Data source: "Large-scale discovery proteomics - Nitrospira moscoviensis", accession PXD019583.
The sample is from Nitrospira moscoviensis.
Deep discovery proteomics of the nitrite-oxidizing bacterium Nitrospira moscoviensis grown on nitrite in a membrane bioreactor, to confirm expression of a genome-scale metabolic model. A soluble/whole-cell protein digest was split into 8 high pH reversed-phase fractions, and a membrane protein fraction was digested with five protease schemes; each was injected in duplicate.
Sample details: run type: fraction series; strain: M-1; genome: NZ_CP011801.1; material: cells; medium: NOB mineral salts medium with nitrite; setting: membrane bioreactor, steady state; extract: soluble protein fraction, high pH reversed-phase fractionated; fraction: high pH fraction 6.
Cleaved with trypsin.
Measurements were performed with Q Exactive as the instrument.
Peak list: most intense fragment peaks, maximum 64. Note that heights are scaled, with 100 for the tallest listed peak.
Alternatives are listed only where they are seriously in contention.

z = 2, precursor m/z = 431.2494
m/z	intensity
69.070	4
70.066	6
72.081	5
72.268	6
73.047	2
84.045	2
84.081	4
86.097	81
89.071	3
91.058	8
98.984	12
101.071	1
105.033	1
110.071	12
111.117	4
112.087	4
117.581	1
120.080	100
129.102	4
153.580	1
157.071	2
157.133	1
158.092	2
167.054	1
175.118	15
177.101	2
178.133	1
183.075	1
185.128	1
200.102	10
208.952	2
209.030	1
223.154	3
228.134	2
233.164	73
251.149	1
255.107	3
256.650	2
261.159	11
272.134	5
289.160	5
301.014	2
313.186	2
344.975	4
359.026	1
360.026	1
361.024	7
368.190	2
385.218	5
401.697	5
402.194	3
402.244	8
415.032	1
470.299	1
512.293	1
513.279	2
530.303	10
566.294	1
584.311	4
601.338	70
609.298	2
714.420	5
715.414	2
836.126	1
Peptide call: FIAQLNR [99%]
Calculated mass: 860.4868 Da
Precursor error: -3.0 ppm
Neutral mass: 860.484 Da
Fragment ions: {"immonium F": 120.08, "immonium L/I": 86.10, "a2+": 233.16, "y5+": 601.34, "y1+": 175.12, "b2+": 261.16, "y4+": 530.30, "int. AQ": 200.10, "y3+": 402.24, "y2-NH3+": 272.13, "y6+": 714.42, "y3-NH3+": 385.22, "y2+": 289.16, "immonium R-NH3": 112.09, "y5-NH3+": 584.31, "y4-NH3+": 513.28, "y1-NH3+": 158.09, "int. IAQ": 313.19, "int. LN": 228.13, "immonium Q-NH3": 84.05, "int. IA-CO": 157.13, "y4-H2O+": 512.29, "immonium Q": 101.07, "int. IA": 185.13}